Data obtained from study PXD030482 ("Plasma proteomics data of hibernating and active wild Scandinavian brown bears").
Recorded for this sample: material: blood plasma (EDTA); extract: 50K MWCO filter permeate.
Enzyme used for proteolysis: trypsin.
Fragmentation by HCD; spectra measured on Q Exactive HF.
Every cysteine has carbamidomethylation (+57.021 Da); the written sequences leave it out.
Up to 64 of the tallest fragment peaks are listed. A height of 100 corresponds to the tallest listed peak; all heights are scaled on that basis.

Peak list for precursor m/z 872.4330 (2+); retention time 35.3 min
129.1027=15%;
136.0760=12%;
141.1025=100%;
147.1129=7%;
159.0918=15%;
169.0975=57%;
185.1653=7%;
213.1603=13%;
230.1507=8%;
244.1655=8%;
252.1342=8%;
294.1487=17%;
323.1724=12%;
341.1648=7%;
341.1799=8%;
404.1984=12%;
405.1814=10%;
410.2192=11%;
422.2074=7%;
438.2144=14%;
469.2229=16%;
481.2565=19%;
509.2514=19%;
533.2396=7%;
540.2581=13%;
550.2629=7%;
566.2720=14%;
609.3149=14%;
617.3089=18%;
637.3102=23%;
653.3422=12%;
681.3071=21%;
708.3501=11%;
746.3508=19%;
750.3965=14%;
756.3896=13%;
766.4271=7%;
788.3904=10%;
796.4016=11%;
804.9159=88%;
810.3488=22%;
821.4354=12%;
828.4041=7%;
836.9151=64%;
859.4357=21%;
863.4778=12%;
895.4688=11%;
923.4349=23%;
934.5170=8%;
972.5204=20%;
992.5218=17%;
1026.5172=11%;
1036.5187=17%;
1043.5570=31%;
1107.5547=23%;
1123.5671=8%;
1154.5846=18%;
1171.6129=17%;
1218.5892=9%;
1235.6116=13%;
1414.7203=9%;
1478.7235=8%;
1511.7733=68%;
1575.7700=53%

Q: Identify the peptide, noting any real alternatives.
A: APPGWQALLEMQQM[Oxidation]K - secure, 99%

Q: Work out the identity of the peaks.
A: 129.1027 = y1-H2O, 141.1025 = a2, 147.1129 = y1, 159.0918 = Imm-W, 169.0975 = b2, 230.1507 = y2-CH4SO, 252.1342 = int(PPG), 294.1487 = y2, 323.1724 = b4, 404.1984 = y3-H2O, 405.1814 = y3-NH3, 422.2074 = y3, 438.2144 = int(PPGW), 469.2229 = int(PGWQ), 481.2565 = a5, 509.2514 = b5, 533.2396 = y4-NH3, 540.2581 = int(PGWQA), 550.2629 = y4, 566.2720 = int(PPGWQ), 609.3149 = a6, 617.3089 = y5-CH4SO, 637.3102 = b6, 653.3422 = int(PGWQAL), 681.3071 = y5, 708.3501 = b7, 746.3508 = y6-CH4SO, 756.3896 = y13-CH4SO^2, 788.3904 = y13^2, 804.9159 = y14-CH4SO^2, 810.3488 = y6, 821.4354 = b8, 828.4041 = y14-NH3^2, 836.9151 = y14^2, 859.4357 = y7-CH4SO, 923.4349 = y7, 934.5170 = b9, 972.5204 = y8-CH4SO, 1036.5187 = y8, 1043.5570 = y9-CH4SO, 1107.5547 = y9, 1171.6129 = y10-CH4SO, 1218.5892 = y10-NH3, 1235.6116 = y10, 1414.7203 = y12-CH4SO, 1478.7235 = y12, 1511.7733 = y13-CH4SO, 1575.7700 = y13

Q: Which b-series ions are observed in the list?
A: b2, b4, b5, b6, b7, b8 and b9.

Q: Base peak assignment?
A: It is a2 at m/z 141.1025: the first 2 residues (AP), charge 1+, minus CO.

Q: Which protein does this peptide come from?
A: Fibrinogen alpha chain (A0A452RFM8, Ursus americanus), residues 244 to 258 (not unique: other genes encoding it, 2).